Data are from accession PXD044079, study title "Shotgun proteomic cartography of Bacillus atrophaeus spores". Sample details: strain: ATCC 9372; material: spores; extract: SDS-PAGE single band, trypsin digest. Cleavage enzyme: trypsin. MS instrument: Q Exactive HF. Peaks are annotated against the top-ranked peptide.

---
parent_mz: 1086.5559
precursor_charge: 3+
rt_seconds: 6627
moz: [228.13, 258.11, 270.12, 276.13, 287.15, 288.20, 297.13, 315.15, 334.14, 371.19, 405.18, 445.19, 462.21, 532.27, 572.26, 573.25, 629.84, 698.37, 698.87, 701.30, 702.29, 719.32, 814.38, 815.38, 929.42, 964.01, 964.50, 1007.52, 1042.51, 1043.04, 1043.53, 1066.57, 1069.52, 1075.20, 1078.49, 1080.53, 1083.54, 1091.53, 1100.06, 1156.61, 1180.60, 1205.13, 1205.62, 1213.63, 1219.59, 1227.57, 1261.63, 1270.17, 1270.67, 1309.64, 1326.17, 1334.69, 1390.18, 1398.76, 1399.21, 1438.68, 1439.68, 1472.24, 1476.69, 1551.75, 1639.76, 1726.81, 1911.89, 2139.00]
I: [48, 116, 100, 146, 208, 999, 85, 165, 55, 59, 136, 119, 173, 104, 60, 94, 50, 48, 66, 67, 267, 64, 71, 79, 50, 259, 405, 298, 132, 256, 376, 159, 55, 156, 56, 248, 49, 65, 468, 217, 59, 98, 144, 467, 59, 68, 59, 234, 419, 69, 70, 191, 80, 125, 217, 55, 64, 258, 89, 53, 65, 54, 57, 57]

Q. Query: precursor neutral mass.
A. The m/z less the proton mass (1.00728), all multiplied by 3, is 3256.646 Da.

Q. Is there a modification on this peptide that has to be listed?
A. No, there is none to report.

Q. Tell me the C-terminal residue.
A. Arginine (R).

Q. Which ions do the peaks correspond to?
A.
* 288.20 = y2 +LR
* 532.27 = y4 +ED
* 629.84 = y11^2
* 698.37 = y12^2 +H
* 964.01 = y17^2
* 1007.52 = y18^2 +S
* 1043.04 = y19^2 +A
* 1100.06 = y20^2 +N
* 1156.61 = y21^2 +L
* 1213.63 = y22^2 +N
* 1270.17 = y23^2 +L
* 1334.69 = y24^2 +E
* 1472.24 = y26^2 +FQ
* 315.15 = b2 +QW
* 462.21 = b3 +F
* 719.32 = b5 +QE
* 1091.53 = y20-17^2
* 1326.17 = y24-17^2
* 297.13 = b2-18
* 445.19 = b3-17
* 572.26 = b4-18
* 573.25 = b4-17
* 701.30 = b5-18
* 702.29 = b5-17
* 814.38 = b6-18
* 815.38 = b6-17
* 929.42 = b7-17
* 1042.51 = b8-17
* 1227.57 = b10-17
* 287.15 = a2
* 1080.53 = parent-18^3
* 228.13 = int(LN)
* 258.11 = int(QE)
* 276.13 = int(FQ)
* 371.19 = int(QEL)
* 405.18 = int(FQE)
* 698.87 = y12^2 isotope
* 964.50 = y17^2 isotope
* 1043.53 = y19^2 isotope
* 1270.67 = y23^2 isotope

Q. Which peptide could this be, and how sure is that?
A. {"QWFQELNLNASPYGTIHSAIALRDEDLR": 0.90}

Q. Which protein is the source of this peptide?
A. Hydrolase (BATR1942_03085, A0ABN3Z6U3), residues 175 to 202.

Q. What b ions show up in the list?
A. b2, b3 and b5.

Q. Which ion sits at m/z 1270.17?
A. Assignment for m/z 1270.17: y23^2, i.e. the last 23 residues (LNLNASPYGTIHSAIALRDEDLR), charge 2+.